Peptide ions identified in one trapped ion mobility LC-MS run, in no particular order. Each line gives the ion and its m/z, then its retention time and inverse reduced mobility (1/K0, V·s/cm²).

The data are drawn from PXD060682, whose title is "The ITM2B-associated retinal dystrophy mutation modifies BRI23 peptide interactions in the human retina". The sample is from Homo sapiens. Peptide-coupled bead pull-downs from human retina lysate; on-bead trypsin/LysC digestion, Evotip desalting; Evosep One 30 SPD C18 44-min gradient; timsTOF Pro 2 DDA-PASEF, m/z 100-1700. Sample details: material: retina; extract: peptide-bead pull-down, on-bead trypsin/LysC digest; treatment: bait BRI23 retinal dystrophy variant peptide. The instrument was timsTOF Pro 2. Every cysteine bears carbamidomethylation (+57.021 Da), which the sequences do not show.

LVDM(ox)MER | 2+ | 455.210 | 16.9 min | 0.801
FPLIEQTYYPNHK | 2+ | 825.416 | 28.4 min | 1.109
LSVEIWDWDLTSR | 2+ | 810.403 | 42.0 min | 1.063
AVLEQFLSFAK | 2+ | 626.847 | 41.0 min | 0.960
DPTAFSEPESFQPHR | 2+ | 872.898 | 22.6 min | 1.095
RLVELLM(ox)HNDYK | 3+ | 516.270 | 24.9 min | 0.821
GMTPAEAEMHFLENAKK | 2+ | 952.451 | 30.6 min | 1.204
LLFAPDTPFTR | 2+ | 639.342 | 36.5 min | 0.930
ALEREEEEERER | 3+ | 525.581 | 6.2 min | 0.818
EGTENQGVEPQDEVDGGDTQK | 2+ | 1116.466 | 11.4 min | 1.190
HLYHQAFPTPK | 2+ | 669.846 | 12.7 min | 1.015
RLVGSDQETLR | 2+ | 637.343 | 10.2 min | 0.965
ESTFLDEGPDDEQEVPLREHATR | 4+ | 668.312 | 23.5 min | 0.920
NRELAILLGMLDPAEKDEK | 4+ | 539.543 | 42.2 min | 0.811
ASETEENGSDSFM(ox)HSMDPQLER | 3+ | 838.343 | 26.4 min | 0.948
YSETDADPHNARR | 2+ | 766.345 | 6.0 min | 0.943
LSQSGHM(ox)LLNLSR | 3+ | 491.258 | 24.1 min | 0.779
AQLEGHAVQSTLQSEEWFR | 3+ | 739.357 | 31.5 min | 1.005
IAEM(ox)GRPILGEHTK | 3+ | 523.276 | 15.0 min | 0.844
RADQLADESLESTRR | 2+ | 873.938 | 12.4 min | 1.095
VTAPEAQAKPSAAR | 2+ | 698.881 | 7.5 min | 0.991
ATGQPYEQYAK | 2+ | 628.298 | 12.6 min | 0.951
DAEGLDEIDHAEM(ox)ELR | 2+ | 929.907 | 31.8 min | 1.185
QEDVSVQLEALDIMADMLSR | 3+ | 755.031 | 42.5 min | 1.054
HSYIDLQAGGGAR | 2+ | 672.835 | 16.2 min | 0.981
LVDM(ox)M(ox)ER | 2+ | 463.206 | 16.9 min | 0.809
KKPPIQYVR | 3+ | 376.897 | 8.9 min | 0.750
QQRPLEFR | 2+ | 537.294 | 12.7 min | 0.887
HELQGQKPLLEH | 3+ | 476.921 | 10.5 min | 0.848
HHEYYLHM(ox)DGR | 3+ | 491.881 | 11.7 min | 0.798
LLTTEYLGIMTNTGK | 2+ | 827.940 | 36.2 min | 1.073
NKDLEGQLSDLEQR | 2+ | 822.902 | 23.3 min | 1.093
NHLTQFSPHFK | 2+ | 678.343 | 16.9 min | 1.018
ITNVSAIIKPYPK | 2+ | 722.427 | 24.3 min | 1.063
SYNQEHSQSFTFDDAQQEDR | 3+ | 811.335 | 18.1 min | 0.933
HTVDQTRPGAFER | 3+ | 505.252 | 8.8 min | 0.815
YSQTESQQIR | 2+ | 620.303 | 7.9 min | 0.906
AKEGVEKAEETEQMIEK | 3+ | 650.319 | 14.5 min | 0.882
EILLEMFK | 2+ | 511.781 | 39.0 min | 0.863
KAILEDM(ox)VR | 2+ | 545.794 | 11.4 min | 0.883
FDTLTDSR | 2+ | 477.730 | 12.8 min | 0.821
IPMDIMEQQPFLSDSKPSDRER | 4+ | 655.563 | 32.0 min | 0.906
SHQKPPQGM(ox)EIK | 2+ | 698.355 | 8.1 min | 0.971
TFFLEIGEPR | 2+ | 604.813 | 36.4 min | 0.916
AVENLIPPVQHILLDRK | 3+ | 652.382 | 35.7 min | 0.879
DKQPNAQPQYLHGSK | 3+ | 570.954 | 8.5 min | 0.834
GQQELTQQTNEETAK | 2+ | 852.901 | 8.6 min | 1.058
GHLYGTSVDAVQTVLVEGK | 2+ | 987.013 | 31.1 min | 1.166
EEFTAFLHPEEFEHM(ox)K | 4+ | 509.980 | 35.0 min | 0.813
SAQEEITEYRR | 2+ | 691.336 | 12.2 min | 0.988
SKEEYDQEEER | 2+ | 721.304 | 5.9 min | 0.964
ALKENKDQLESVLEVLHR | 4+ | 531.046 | 33.5 min | 0.832
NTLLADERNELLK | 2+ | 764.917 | 25.3 min | 1.073
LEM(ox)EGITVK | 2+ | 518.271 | 24.6 min | 0.862
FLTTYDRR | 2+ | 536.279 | 12.5 min | 0.899
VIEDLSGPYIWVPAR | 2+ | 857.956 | 38.4 min | 1.100
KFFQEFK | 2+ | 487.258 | 18.3 min | 0.850
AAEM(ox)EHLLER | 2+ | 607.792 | 19.3 min | 0.945
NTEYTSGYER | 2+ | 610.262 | 9.5 min | 0.905
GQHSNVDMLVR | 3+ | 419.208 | 14.6 min | 0.771